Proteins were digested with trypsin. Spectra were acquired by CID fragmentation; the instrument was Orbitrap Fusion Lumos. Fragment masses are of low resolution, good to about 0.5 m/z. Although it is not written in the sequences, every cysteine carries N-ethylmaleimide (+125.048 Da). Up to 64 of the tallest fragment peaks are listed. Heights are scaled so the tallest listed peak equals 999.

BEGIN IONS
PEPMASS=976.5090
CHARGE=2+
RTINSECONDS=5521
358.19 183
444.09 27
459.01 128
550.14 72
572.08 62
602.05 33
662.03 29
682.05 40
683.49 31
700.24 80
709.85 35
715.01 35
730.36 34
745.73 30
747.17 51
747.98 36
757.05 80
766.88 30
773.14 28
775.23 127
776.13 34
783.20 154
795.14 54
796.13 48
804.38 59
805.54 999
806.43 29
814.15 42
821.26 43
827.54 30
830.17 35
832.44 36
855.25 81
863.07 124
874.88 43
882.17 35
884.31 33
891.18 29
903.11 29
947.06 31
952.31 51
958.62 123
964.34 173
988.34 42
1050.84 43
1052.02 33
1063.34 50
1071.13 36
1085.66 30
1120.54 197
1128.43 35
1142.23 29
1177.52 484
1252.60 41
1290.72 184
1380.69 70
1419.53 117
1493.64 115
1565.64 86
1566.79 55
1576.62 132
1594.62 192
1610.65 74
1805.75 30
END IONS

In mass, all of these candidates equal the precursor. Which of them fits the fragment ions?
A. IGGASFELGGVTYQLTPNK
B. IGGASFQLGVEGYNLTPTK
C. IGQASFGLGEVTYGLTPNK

Select A (IGGASFELGGVTYQLTPNK).

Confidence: near certain, 99%
Peak annotations:
  358.19 y3
  459.01 y4
  572.08 y5
  662.03 b7
  700.24 y6
  747.17 a8
  757.05 b8-H2O
  775.23 b8
  776.13 b8 isotope
  814.15 b9-H2O
  827.54 y15^2+
  832.44 b9
  863.07 y16^2+ or y7
  964.34 y8
  988.34 b11
  1063.34 y9
  1120.54 y10
  1177.52 y11
  1252.60 b13
  1290.72 y12
  1380.69 b14
  1419.53 y13
  1493.64 b15
  1576.62 b16-H2O
  1594.62 b16
  1805.75 b18